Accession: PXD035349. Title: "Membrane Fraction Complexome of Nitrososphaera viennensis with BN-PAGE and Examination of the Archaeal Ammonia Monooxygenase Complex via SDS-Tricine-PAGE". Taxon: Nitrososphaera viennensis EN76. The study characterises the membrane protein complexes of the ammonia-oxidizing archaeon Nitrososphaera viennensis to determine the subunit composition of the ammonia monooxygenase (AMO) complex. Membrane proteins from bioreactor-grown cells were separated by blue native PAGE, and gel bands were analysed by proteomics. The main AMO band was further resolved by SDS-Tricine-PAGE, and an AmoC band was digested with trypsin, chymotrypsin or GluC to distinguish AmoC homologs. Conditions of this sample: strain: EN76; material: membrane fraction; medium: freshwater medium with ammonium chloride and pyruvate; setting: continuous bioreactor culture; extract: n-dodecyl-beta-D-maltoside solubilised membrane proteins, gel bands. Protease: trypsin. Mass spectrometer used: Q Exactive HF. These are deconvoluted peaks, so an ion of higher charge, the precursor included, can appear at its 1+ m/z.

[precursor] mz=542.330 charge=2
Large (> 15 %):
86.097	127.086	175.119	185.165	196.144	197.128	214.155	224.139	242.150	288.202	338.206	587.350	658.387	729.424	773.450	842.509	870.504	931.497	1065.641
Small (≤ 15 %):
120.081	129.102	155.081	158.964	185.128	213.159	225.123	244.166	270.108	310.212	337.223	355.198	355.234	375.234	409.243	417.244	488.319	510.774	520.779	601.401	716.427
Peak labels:
175.12  y1+
417.24  y3+
587.35  y5+
658.39  y6+
729.42  y7+
842.51  y8+
242.15  b2+
355.23  b3+
224.14  b2-H2O+
225.12  b2-NH3+
337.22  b3-H2O+
338.21  b3-NH3+
409.24  b4-NH3+
214.16  a2+
185.13  internal-IA
86.10  L/I immonium
Best candidate: QLIAAGLLER (confidence 98%)
Formula: C48H86N14O14 | Theoretical neutral mass: 1082.6448 Da | Explained intensity: 55% | Cleavages seen: 6 of 9 | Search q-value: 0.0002 | Protein: Uncharacterized protein (NVIE_029910, A0A060HP49) | Residues the ladder does not order: Q1-L2, G6-L7, L8-E9